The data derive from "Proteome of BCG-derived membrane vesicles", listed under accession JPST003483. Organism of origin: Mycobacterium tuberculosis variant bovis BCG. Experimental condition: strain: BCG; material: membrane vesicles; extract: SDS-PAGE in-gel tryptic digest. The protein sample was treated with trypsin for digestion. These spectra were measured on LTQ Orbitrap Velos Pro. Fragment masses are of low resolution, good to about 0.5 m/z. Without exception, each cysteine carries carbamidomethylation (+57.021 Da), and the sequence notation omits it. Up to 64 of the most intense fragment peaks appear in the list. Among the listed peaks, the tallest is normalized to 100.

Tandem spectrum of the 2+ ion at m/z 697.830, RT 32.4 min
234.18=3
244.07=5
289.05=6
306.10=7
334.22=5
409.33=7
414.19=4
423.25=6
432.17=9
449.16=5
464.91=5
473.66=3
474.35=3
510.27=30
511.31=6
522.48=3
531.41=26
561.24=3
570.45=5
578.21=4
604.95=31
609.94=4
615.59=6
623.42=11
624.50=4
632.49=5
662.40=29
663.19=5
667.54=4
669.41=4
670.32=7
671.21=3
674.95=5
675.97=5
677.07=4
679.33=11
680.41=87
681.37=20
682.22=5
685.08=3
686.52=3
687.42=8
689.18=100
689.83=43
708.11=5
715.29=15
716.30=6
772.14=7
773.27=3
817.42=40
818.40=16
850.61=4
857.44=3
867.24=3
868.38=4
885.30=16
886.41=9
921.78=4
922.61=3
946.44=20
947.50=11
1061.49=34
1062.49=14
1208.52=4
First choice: WFDEHGISFTR
Match confidence: 99%
Could also be: none
PTMs: none; Calculated mass: 1393.6415 Da; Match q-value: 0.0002; Neutral mass: 1393.645 Da
Fragment matches:
- y3, 423.25
- y4, 510.27
- y5, 623.42
- y6, 680.41
- y7, 817.42
- y7(2+), 409.33
- y8, 946.44
- y9, 1061.49
- y9(2+), 531.41
- y10, 1208.52
- y10(2+), 604.95
- b2, 334.22
- b3, 449.16
- b4, 578.21
- b5, 715.29
- b7, 885.30
- y6-H2O, 662.40
- b3-NH3, 432.17
- a2, 306.10
- parent-H2O(2+), 689.18
- y4+i, 511.31
- y5+i, 624.50
- y6+i, 681.37
- b5+i, 716.30
- y7+i, 818.40
- b7+i, 886.41
- y8+i, 947.50
- y9+i, 1062.49